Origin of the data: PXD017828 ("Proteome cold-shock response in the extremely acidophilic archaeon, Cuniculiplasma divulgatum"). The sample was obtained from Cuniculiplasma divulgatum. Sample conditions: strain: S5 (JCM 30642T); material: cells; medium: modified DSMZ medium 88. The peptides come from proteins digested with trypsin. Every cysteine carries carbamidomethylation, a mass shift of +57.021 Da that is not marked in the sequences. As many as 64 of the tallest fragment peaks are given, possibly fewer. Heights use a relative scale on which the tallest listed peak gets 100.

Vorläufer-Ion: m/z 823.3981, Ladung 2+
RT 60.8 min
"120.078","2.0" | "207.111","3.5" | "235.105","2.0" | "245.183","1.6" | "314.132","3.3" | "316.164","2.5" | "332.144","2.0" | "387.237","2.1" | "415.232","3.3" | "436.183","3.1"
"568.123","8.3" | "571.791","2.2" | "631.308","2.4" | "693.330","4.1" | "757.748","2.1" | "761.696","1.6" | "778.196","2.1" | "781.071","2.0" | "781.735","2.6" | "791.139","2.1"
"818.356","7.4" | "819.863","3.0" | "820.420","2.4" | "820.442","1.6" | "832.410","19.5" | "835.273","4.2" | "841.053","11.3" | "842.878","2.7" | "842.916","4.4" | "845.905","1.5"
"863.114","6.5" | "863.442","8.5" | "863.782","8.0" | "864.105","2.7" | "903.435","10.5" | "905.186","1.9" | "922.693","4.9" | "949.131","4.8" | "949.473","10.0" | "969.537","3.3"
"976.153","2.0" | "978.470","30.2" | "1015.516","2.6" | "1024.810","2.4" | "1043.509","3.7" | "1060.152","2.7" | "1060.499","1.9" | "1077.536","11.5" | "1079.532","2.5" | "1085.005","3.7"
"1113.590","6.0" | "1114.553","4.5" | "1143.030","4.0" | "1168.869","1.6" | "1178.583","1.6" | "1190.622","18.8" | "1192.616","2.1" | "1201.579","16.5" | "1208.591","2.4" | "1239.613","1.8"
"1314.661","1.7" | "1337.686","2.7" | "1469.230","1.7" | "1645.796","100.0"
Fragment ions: 1015.516 -> y8+; 1201.579 -> y10+; 1314.661 -> y11+; 332.144 -> b3+; 314.132 -> b3-H2O+; 1645.796 -> precursor+
Hits:
* TTEIGEIPEEWDVK (0.60)
Measured neutral mass: 1644.782 Da